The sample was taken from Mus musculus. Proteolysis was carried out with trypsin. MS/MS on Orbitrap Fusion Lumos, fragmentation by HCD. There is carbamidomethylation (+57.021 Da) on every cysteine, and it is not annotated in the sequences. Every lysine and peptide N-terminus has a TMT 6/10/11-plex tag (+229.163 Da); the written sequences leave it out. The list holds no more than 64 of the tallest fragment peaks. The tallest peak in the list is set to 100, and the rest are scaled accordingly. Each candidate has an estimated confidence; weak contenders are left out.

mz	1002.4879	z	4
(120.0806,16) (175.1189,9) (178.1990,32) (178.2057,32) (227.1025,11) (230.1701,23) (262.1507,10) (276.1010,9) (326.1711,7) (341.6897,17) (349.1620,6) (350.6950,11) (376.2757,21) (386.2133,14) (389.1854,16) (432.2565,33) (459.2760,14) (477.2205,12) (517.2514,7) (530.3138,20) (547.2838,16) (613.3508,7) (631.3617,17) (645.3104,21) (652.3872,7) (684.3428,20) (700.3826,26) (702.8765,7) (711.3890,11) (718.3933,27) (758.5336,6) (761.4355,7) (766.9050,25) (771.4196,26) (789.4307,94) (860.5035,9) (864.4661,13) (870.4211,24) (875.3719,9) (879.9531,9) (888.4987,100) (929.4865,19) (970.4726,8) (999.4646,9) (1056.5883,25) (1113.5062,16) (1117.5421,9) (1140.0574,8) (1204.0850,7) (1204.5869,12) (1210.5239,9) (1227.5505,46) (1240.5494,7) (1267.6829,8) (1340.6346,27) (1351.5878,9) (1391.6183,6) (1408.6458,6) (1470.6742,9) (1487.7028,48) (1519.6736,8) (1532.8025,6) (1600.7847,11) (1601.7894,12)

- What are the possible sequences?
  SAAATSAVPAPNHQPEVFCNQIFINNEWHDAVSR
Match probability: 99%
Lower-ranked matches: -

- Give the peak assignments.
  immonium F at 120.0806; y1 at 175.1189; internal PE at 227.1025; whole tag at 230.1701; y2 at 262.1507; internal PEV at 326.1711; internal PNH at 349.1620; y4 at 432.2565; b3 at 459.2760; internal PNHQ at 477.2205; internal PAPNH at 517.2514; b4 at 530.3138; y5 at 547.2838; b5-H2O at 613.3508; b5 at 631.3617; internal PAPNHQ at 645.3104; y6 at 684.3428; b6-H2O at 700.3826; b13(2+) at 702.8765; b6 at 718.3933; a7 at 761.4355; b14(2+) at 766.9050; b7-H2O at 771.4196; b7 at 789.4307; a8 at 860.5035; y7 at 870.4211; b16(2+) at 879.9531; b8 at 888.4987; b17(2+) at 929.4865; y8 at 999.4646; b10 at 1056.5883; y9 at 1113.5062; b20(2+) at 1140.0574; b21(2+) at 1204.0850; b21(2+) isotope at 1204.5869; y10-NH3 at 1210.5239; y10 at 1227.5505; b12 at 1267.6829; y11 at 1340.6346; y12-NH3 at 1470.6742; y12 at 1487.7028; b14 at 1532.8025; y13 at 1600.7847; y13 isotope at 1601.7894

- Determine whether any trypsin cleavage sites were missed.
  None present.